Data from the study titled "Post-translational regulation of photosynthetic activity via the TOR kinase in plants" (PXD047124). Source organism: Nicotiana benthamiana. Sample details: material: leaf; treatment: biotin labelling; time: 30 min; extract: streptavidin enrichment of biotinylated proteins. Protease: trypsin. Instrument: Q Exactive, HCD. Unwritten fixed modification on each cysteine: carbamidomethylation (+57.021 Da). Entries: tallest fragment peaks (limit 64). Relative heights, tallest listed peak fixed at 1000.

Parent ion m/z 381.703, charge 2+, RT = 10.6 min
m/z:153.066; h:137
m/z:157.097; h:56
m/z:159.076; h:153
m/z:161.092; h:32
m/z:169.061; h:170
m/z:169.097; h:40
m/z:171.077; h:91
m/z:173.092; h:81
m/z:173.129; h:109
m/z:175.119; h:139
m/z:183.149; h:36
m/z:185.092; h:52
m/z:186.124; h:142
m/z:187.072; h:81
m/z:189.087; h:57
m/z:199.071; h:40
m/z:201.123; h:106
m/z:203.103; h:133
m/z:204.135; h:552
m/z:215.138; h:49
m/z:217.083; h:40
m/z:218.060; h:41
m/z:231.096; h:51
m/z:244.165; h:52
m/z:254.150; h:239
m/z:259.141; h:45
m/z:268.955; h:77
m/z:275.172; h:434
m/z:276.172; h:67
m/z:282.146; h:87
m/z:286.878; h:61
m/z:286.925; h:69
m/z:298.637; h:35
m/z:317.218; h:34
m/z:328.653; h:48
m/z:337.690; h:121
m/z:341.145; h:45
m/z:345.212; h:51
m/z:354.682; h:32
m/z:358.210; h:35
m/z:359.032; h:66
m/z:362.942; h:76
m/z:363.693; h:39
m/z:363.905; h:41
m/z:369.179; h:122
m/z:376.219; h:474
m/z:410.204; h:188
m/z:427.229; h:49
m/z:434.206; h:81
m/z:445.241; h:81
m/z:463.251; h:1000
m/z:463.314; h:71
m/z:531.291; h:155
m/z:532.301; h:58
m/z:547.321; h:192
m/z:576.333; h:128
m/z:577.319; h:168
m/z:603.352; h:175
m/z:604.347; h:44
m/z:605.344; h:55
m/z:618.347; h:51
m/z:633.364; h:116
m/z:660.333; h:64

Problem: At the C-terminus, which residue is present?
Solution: K, lysine.

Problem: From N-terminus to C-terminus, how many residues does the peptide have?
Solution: It has 8 residues.

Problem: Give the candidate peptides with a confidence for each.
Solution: EGLSTAGK [near certain]

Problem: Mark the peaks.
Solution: a2 at 159.076 | internal-ST-CO at 161.092 | b2-H2O at 169.061 | internal-ST-H2O at 171.077 | internal-TA at 173.092 | internal-LS-CO at 173.129 | y2-H2O at 186.124 | b2 at 187.072 | internal-ST at 189.087 | internal-LS at 201.123 | y2 at 204.135 | y3 at 275.172 | b3-H2O at 282.146 | y4-H2O at 358.210 | b4-H2O at 369.179 | y4 at 376.219 | y5-H2O at 445.241 | y5 at 463.251 | y6 at 576.333 | y7 at 633.364

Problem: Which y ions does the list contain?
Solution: y2, y3, y4, y5, y6 and y7.